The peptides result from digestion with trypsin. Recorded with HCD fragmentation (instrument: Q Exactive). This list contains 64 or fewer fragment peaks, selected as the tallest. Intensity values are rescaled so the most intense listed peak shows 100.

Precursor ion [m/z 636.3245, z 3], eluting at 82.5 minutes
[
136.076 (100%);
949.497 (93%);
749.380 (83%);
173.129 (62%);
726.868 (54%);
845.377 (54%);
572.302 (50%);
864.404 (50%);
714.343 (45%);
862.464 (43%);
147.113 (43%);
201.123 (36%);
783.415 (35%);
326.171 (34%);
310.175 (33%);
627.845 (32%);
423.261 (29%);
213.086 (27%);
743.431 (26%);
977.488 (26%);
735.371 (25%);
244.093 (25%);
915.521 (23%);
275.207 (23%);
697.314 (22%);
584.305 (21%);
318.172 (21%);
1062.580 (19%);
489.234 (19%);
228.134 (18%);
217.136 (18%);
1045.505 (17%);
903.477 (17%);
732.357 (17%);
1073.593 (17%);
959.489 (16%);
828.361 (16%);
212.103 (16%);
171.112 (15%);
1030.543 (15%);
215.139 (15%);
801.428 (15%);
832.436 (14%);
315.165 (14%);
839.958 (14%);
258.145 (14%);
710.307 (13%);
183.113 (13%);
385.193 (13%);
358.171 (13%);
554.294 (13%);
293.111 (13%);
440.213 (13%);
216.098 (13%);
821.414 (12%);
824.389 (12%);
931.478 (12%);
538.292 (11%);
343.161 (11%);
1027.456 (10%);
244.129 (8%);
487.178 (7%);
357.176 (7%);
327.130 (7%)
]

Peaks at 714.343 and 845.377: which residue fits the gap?
The distance between the peaks is 131.034, which fits the residue mass of methionine (M), 131.040.

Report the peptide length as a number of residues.
Length: 17 residues.

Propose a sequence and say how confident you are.
#1 VKDANGEMLSLNPDLYK: 99%

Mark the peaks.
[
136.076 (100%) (immonium Y);
949.497 (93%) (y8);
749.380 (83%) (y6);
173.129 (62%) (int. LS-CO);
726.868 (54%) (none);
845.377 (54%) (b8);
572.302 (50%) (none);
864.404 (50%) (none);
714.343 (45%) (b7);
862.464 (43%) (y7);
147.113 (43%) (y1);
201.123 (36%) (int. LS);
783.415 (35%) (none);
326.171 (34%) (b3-NH3);
310.175 (33%) (y2);
627.845 (32%) (none);
423.261 (29%) (y3);
213.086 (27%) (int. PD);
743.431 (26%) (none);
977.488 (26%) (none);
735.371 (25%) (none);
244.093 (25%) (none);
915.521 (23%) (none);
275.207 (23%) (none);
697.314 (22%) (b7-NH3);
584.305 (21%) (none);
318.172 (21%) (y5++);
1062.580 (19%) (y9);
489.234 (19%) (int. PDLY);
228.134 (18%) (int. LN);
217.136 (18%) (none);
1045.505 (17%) (b10);
903.477 (17%) (none);
732.357 (17%) (y6-NH3);
1073.593 (17%) (none);
959.489 (16%) (none);
828.361 (16%) (b8-NH3);
212.103 (16%) (int. NP);
171.112 (15%) (none);
1030.543 (15%) (none);
215.139 (15%) (none);
801.428 (15%) (none);
832.436 (14%) (none);
315.165 (14%) (int. KDA);
839.958 (14%) (none);
258.145 (14%) (none);
710.307 (13%) (none);
183.113 (13%) (int. LS-H2O);
385.193 (13%) (none);
358.171 (13%) (none);
554.294 (13%) (none);
293.111 (13%) (none);
440.213 (13%) (int. LNPD);
216.098 (13%) (none);
821.414 (12%) (none);
824.389 (12%) (none);
931.478 (12%) (y8-H2O);
538.292 (11%) (none);
343.161 (11%) (none);
1027.456 (10%) (none);
244.129 (8%) (int. KD);
487.178 (7%) (none);
357.176 (7%) (none);
327.130 (7%) (int. NPD)
]

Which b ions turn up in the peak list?
b7, b8 and b10.

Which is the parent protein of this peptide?
Angiotensin-converting enzyme (NEMVEDRAFT_v1g210990, A7SEG1), residues 134 to 150; number of other genes with the same peptide: 1.